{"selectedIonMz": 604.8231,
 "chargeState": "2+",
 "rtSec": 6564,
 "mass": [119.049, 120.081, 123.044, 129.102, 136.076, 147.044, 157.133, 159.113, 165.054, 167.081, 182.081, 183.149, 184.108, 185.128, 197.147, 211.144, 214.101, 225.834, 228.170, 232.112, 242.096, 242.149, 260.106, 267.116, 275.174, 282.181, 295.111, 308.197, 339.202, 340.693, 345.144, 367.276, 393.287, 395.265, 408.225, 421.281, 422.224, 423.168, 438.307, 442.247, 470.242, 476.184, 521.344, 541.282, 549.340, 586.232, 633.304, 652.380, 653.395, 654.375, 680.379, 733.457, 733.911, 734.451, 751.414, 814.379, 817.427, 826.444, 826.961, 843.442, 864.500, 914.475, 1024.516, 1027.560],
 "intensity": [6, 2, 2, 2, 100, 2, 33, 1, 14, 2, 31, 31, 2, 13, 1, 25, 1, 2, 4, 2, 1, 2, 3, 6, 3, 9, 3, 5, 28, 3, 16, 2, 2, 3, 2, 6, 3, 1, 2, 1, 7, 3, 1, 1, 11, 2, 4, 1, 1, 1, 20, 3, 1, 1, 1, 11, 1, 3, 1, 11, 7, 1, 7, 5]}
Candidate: AIPLPIQMYY - confident
PTMs: none
Elemental formula: C59H89N11O14S
Calculated monoisotopic mass: 1207.6311 Da
Intensity explained: 82%
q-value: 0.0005
Source protein: AT-rich interactive domain-containing protein 2 (ARID2, Q68CP9)
Observed mass: 1207.632 Da
Fragment matches: 182.081 (y1+), 345.144 (y2+), 476.184 (y3+), 814.379 (y6+), 1024.516 (y8+), 185.128 (b2+), 282.181 (b3+), 395.265 (b4+), 733.457 (b7+), 864.500 (b8+), 1027.560 (b9+), 586.232 (y4-H2O+), 157.133 (a2+), 183.149 (int IP-CO), 211.144 (int IP), 232.112 (int QM-CO), 242.149 (int IQ), 260.106 (int QM), 267.116 (int MY-CO), 295.111 (int MY), 308.197 (int PLP), 339.202 (int PIQ), 421.281 (int IPLP), 423.168 (int QMY), 470.242 (int PIQM), 549.340 (int PLPIQ), 633.304 (int PIQMY), 680.379 (int PLPIQM), 136.076 (Imm-Y)

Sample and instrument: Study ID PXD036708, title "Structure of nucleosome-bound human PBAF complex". The sample was sourced from Homo sapiens. Proteolysis: trypsin. Which instrument and fragmentation? Q Exactive and HCD.